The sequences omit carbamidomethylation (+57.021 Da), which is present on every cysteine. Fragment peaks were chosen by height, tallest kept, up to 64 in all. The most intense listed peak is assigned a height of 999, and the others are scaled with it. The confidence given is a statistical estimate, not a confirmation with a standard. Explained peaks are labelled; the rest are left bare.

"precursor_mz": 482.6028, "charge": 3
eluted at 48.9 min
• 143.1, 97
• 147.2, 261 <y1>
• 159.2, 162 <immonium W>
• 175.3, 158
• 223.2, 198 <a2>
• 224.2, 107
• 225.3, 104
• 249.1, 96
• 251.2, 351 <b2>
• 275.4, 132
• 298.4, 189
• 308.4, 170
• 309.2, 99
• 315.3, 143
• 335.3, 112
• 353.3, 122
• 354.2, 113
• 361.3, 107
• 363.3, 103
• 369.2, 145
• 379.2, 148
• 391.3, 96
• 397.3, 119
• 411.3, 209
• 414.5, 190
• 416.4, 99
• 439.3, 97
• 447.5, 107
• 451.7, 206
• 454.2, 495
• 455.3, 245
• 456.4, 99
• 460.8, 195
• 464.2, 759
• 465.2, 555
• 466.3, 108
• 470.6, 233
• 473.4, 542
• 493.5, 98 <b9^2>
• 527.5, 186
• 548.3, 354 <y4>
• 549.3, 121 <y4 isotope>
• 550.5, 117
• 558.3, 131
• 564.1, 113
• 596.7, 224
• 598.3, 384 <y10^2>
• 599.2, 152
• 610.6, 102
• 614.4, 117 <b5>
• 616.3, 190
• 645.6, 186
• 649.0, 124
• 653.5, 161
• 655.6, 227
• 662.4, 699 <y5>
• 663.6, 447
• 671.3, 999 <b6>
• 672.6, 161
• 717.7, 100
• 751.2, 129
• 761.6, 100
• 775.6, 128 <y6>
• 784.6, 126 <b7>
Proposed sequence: HIYLSGINSWKK (99%)
Modifications: none | Molecular formula: C68H104N18O17 | Mass error: +2.7 ppm | Protein: Carnitine O-palmitoyltransferase 1, muscle isoform (Cpt1b, Q924X2) | Residues: 30-41 | Measured neutral mass: 1444.787 Da | Order not fixed by the main ion series: H1-I2, Y3-S5, W10-K11

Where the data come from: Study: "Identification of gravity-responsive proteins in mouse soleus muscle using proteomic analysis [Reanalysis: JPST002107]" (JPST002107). Material from Mus musculus was analysed. The digest was prepared with trypsin. Instrument = LTQ Orbitrap Elite; fragmentation = CID. Fragment masses are of low resolution, good to about 0.5 m/z.